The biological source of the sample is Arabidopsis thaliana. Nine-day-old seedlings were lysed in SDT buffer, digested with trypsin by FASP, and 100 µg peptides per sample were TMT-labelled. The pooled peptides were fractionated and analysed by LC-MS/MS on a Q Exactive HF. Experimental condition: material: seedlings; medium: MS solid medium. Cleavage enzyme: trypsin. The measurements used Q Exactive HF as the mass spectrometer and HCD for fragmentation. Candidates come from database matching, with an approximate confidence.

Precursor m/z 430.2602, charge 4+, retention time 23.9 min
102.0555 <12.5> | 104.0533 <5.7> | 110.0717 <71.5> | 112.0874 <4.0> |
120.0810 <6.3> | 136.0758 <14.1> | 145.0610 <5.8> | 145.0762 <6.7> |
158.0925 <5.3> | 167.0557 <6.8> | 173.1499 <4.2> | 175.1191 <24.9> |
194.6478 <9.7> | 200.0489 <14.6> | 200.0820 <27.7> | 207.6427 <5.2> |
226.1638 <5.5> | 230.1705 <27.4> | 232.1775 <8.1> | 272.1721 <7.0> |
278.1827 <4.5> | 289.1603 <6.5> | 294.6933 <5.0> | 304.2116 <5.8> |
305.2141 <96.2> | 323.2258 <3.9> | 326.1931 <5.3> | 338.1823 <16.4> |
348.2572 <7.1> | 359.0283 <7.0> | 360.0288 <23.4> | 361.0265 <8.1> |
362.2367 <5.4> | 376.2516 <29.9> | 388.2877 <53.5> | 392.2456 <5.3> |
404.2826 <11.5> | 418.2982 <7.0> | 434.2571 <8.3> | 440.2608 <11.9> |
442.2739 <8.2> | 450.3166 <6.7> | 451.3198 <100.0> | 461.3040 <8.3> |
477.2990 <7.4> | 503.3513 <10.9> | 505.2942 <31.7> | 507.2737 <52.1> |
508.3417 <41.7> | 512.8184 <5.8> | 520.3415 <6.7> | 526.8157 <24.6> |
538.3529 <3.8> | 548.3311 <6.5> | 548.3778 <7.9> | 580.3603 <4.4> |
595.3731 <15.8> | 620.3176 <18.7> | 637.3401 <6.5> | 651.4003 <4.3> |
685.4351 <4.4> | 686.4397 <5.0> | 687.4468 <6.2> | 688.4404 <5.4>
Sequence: [+304.2071]-AEDK[+304.2071]ASGK[+304.2071] [0.99]
Modified residues: a TMTpro tag on the N-terminus, a TMTpro tag on K4 and a TMTpro tag on K8 | Molecular formula: C56[13C]21H131N13[15N]6O23 | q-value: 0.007
Matched peaks:
  451.3198 y_1+
  305.2141 cleaved tag
  508.3417 y_2+
  505.2942 b_2+
  376.2516 b_1+
  526.8157 b_4++
  620.3176 b_3+
  595.3731 y_3+
  102.0555 Imm-E
  477.2990 a_2+
  348.2572 a_1+
  226.1638 y_1++